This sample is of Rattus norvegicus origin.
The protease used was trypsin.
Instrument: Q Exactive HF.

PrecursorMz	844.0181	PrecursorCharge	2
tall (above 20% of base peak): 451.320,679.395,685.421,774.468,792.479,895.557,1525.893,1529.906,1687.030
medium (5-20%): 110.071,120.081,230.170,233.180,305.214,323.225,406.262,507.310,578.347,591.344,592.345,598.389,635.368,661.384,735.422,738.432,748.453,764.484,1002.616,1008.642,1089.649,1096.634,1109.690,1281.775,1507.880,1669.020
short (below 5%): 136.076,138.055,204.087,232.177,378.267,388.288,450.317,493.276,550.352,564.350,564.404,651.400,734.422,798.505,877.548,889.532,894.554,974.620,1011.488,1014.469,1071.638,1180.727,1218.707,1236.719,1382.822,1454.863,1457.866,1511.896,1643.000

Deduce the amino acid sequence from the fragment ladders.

Neutral mass 1686.022 Da (precursor m/z 844.0181, 2+).

y series, reading in from the C-terminus, initial value water plus a proton (19.018):
y1 451.320: +432.302 = K(+304.21)
y2 598.389: +147.069 = F
y3 685.421: +87.032 = S
y4 798.505: +113.084 = L/I
y5 895.557: +97.052 = P
y6 1008.642: +113.085 = L/I
y7 1109.690: +101.048 = T
y8 1180.727: +71.037 = A
y9 1281.775: +101.048 = T
Difference between MH+ and the last y ion: 405.25 = T with the terminal +304.21

With a proton (1.007) as the starting point, the b ladder from the N-terminus reads:
b1 406.262: +405.255 = T with the terminal +304.21
b2 507.310: +101.048 = T
b3 578.347: +71.037 = A
b4 679.395: +101.048 = T
b5 792.479: +113.084 = L/I
b6 889.532: +97.053 = P
b7 1002.616: +113.084 = L/I
b8 1089.649: +87.033 = S
b9 1236.719: +147.070 = F
Whole peptide (MH+, less water) minus the last b ion: 432.30 = K(+304.21)

The peptide that matches is (+304.21)-TTATLPLSFK(+304.21), with a calculated mass of 1686.021 Da. The ladders do not distinguish L from I.

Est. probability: 99%
What each peak is: 451.320 is y1 | 598.389 is y2 | 685.421 is y3 | 798.505 is y4 | 895.557 is y5 | 1008.642 is y6 | 1109.690 is y7 | 1180.727 is y8 | 1281.775 is y9 | 406.262 is b1 | 507.310 is b2 | 578.347 is b3 | 679.395 is b4 | 792.479 is b5 | 889.532 is b6 | 1002.616 is b7 | 1089.649 is b8 | 1236.719 is b9 | 877.548 is y5-H2O | 661.384 is b4-H2O | 774.468 is b5-H2O | 1071.638 is b8-H2O | 1218.707 is b9-H2O | 378.267 is a1 | 550.352 is a3 | 651.400 is a4 | 764.484 is a5 | 974.620 is a7 | 1687.030 is p | 120.081 is imm F | 305.214 is tag ion